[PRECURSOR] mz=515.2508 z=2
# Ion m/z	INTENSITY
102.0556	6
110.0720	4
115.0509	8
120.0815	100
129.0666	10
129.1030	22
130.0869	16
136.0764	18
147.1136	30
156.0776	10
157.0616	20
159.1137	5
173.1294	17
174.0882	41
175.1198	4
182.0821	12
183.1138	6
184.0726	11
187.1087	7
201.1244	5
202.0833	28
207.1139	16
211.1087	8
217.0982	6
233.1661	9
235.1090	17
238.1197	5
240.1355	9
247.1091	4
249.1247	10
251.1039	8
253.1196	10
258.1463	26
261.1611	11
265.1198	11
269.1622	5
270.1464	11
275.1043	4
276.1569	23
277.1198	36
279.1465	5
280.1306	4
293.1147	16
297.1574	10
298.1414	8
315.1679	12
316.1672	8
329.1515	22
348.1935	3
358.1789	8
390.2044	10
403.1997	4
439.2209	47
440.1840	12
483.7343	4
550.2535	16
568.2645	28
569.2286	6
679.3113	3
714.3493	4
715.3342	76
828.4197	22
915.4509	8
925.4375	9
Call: NSLFEYQ[Deamidated]K (confidence 99%)
Modifications: deamidation on Q7; Chemical formula: C47H68N10O16; Precursor mass error: +5.4 ppm; Organism: Homo sapiens; Measured neutral mass: 1028.487 Da; Residues the ladder does not order: none
What each peak is: 147.1136 y1, 276.1569 y2, 439.2209 y3, 568.2645 y4, 715.3342 y5, 828.4197 y6, 915.4509 y7, 202.0833 b2, 315.1679 b3, 129.1030 y1-H2O, 130.0869 y1-NH3, 258.1463 y2-H2O, 550.2535 y4-H2O, 184.0726 b2-H2O, 297.1574 b3-H2O, 298.1414 b3-NH3, 174.0882 a2, 173.1294 int SL-CO, 183.1138 int SL-H2O, 201.1244 int SL, 233.1661 int LF-CO, 249.1247 int FE-CO, 261.1611 int LF, 265.1198 int EY-CO, 275.1043 int EY-H2O, 277.1198 int FE, 293.1147 int EY, 348.1935 int SLF, 390.2044 int LFE, 440.1840 int FEY, 569.2286 int FEYQ[Deamidated], 102.0556 immonium E, 120.0815 immonium F, 136.0764 immonium Y

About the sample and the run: The sample analysed here came from Homo sapiens. The sample: clinical group: histologically normal; time: adult; material: liver; extract: basic reversed-phase peptide fractionation; method: basic reversed-phase fractionation, LTQ Orbitrap Velos; fraction: 03. Proteolysis was carried out with trypsin. Fragmentation: HCD.